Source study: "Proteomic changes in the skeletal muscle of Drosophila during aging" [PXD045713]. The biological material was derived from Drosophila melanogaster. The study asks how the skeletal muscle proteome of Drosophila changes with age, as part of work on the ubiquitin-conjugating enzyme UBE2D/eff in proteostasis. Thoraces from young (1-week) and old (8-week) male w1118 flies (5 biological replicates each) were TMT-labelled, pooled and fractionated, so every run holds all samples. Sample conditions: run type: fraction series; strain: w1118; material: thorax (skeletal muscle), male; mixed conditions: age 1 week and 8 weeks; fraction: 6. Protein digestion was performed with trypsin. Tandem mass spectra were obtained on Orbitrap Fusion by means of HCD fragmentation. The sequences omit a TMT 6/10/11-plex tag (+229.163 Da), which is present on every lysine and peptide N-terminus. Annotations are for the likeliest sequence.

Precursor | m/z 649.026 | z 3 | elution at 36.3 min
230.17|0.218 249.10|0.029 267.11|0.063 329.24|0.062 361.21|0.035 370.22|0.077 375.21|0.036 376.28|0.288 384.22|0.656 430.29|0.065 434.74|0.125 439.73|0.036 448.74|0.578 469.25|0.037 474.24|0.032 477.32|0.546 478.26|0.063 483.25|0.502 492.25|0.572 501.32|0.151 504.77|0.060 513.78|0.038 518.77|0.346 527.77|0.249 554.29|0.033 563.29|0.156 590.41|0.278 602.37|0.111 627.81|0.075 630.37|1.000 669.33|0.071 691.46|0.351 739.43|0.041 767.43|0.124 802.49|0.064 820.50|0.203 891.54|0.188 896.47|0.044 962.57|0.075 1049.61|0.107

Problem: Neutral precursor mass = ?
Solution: The value is 1944.056 Da, the product of (m/z − 1.00728) and 3.

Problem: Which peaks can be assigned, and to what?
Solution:
intact tag 230.17
int EH-H2O 249.10
int EH 267.11
b1 329.24
b5-H2O 2+ 375.21
y1 376.28
b5 2+ 384.22
b2 430.29
b6-H2O 2+ 439.73
b6 2+ 448.74
y2 477.32
b7-H2O 2+ 483.25
b7 2+ 492.25
b3 501.32
b8-H2O 2+ 518.77
b8 2+ 527.77
b9-H2O 2+ 554.29
b9 2+ 563.29
y3 590.41
a4 602.37
b10 2+ 627.81
b4 630.37
b11-H2O 2+ 669.33
y4 691.46
a5 739.43
b5 767.43
y5-H2O 802.49
y5 820.50
y6 891.54
b6 896.47
y7 962.57
y8 1049.61

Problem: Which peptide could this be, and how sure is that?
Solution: VTAEHESAAETLTK (almost certain)

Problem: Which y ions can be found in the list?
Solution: y1, y2, y3, y4, y5, y6, y7 and y8.

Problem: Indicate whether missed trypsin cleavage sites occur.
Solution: No, none.

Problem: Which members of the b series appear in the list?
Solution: b1, b2, b3, b4, b5, b6, b7, b8, b9 and b10.

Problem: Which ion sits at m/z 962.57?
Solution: The ion at m/z 962.57 is y7, corresponding to the last 7 residues (AAETLTK), charge 1+.